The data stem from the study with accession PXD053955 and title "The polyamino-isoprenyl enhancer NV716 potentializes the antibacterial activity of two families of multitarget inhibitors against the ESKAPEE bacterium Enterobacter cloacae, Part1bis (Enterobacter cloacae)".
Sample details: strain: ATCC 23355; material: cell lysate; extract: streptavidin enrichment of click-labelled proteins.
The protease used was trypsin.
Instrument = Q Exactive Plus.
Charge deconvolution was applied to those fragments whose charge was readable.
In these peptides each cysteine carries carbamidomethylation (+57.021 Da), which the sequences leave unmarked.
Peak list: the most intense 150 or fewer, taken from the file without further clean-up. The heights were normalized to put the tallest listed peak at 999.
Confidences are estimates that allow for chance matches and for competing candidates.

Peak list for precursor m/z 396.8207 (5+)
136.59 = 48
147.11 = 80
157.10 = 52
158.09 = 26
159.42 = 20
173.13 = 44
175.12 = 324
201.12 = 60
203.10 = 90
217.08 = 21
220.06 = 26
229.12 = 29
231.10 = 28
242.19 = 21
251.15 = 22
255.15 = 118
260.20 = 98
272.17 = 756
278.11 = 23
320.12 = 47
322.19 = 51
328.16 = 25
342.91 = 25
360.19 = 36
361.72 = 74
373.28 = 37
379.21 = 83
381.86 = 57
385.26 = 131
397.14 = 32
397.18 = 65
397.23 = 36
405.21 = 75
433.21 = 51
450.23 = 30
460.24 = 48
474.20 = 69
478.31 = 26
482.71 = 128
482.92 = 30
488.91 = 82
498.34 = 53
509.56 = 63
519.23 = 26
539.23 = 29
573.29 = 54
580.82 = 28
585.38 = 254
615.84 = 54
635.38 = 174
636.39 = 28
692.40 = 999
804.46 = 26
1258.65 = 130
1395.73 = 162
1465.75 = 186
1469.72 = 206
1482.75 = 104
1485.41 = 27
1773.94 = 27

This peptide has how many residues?
The peptide has 17 residues.

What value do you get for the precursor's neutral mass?
A neutral mass of 1979.067 Da follows from (m/z − 1.00728) × 5.

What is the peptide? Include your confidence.
TEKDSLKDEVLHSLLPR (almost certain)

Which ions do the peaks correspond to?
y2: 272.17
y1: 175.12
y5: 585.38
b13-NH3: 1465.75
b12: 1395.73
y3: 385.26
b11: 1258.65
y2-NH3: 255.15
b13: 1482.75
a2: 203.10
y6++: 361.72
SL internal: 201.12
b10++: 573.29
y4: 498.34
y2++: 136.59
SL-CO internal: 173.13
b8-H2O++: 450.23
EV internal: 229.12
y10-H2O++: 580.82
b2: 231.10
y1-NH3: 158.09
LH internal: 251.15
LK internal: 242.19

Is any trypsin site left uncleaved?
Total missed: 2 (after K3 and K7).